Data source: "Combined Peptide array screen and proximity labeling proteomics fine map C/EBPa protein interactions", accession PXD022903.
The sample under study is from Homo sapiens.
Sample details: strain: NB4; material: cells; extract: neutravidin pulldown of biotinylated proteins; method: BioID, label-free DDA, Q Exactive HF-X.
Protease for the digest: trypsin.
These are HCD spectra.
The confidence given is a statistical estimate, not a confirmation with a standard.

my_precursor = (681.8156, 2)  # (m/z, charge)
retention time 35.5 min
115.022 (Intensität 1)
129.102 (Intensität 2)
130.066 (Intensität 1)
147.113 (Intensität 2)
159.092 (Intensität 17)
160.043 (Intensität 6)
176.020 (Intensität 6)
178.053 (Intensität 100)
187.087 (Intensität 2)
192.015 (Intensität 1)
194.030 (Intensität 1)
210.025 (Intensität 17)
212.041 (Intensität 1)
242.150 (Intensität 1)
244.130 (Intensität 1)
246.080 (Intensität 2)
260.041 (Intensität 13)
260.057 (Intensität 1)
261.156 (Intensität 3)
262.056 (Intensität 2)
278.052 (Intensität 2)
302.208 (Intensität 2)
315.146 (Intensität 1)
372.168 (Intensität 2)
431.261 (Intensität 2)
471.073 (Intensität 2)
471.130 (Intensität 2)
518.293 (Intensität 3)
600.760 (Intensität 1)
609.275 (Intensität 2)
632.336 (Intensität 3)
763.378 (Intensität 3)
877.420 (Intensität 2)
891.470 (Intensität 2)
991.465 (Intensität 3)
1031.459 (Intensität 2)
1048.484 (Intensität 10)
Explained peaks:
y1+ +K	147.113
y2+ +N	261.156
y4+ +GL	431.261
y5+ +S	518.293
y6+ +N	632.336
y7+ +M	763.378
y8+ +N	877.420
y9+ +N	991.465
y10+ +G	1048.484
b3+ +GAW	315.146
b4+ +G	372.168
y1-H2O+	129.102
y2-NH3+	244.130
y10-NH3+	1031.459
y11-NH3++	609.275
imm. W	159.092
Rank 1: GAWGNNMNSGLNK - 99%
Mods: none; Molecular formula: C56H87N19O19S; Calculated monoisotopic mass: 1361.6146 Da; Share of listed intensity explained: 25%; Backbone bonds with an ion: 9 of 12; Observed mass: 1361.617 Da